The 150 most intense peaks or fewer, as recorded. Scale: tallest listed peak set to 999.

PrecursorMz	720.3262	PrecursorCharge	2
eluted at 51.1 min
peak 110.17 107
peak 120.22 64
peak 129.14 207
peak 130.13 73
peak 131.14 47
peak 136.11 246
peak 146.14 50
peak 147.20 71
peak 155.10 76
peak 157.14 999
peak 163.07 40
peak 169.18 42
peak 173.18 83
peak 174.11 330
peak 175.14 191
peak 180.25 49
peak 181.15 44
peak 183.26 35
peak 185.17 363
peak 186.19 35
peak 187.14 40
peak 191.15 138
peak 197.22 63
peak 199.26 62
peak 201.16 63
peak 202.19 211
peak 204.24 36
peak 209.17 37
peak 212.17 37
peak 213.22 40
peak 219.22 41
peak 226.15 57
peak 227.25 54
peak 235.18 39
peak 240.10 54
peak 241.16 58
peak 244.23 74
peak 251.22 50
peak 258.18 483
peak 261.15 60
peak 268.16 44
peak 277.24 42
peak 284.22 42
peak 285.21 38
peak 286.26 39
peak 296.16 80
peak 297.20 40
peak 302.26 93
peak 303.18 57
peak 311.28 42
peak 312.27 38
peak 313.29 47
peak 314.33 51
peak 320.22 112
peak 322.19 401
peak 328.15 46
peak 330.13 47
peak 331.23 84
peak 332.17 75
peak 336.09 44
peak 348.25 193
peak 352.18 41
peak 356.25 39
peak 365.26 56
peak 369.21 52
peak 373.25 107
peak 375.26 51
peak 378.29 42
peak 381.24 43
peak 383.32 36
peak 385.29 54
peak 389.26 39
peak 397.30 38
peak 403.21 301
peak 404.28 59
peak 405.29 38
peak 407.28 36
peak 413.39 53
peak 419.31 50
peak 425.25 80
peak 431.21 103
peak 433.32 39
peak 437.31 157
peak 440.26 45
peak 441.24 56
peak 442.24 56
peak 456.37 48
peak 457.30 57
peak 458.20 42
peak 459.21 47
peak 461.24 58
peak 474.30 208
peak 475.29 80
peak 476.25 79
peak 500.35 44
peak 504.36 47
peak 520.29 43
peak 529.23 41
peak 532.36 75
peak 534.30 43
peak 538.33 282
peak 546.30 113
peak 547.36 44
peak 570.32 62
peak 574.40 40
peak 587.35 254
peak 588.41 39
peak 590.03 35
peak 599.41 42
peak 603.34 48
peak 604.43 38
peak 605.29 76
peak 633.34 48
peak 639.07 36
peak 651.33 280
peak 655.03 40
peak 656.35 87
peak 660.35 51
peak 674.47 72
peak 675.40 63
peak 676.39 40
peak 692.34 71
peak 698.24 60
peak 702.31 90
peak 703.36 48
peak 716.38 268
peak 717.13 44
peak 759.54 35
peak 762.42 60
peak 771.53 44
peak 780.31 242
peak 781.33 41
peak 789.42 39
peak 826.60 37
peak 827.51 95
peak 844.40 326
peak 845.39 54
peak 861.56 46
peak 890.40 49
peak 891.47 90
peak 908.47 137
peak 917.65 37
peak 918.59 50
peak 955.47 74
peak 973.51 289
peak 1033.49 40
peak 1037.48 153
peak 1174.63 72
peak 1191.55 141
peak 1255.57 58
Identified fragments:
| m/z | ion |
|---|---|
| 157.14 | a2 or y1-H2O |
| 322.19 | y2 |
| 185.17 | b2 |
| 403.21 | b3 |
| 538.33 | y4 |
| 651.33 | y5 |
| 780.31 | y6 |
| 175.14 | y1 |
| 437.31 | y3 |
| 1037.48 | y8 |
| 908.47 | y7 |
| 891.47 | y7-NH3 |
| 532.36 | b4 |
| 762.42 | y6-H2O |
| 404.28 | b3 M+1 |
| 1255.57 | y9 |
| 385.29 | b3-H2O |
| 375.26 | a3 |
| 660.35 | b5 |
| 890.40 | y7-H2O |
| 633.34 | y5-H2O |
| 504.36 | a4 |
| 520.29 | y4-H2O |
| 781.33 | y6 M+1 |
| 789.42 | b6 |
Call: AIW(+31.99)EQELTDM(+15.99)R (confidence 0.90)
Mods: dioxidation on W3 and oxidation on M10
Chemical formula: C60H94N16O23S
Calculated monoisotopic mass: 1438.6398 Da
Share of listed intensity explained: 31%
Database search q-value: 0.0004
Neutral mass: 1438.638 Da
Order not fixed by the main ion series: A1-I2

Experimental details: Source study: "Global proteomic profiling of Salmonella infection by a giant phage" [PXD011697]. Sample origin: Salmonella phage SPN3US. Sample details: material: cells; medium: M9CA medium with glucose. Peptides were generated by digestion with trypsin. Measured on Orbitrap Fusion Lumos. MS2 resolution: low (0.5 m/z tolerance).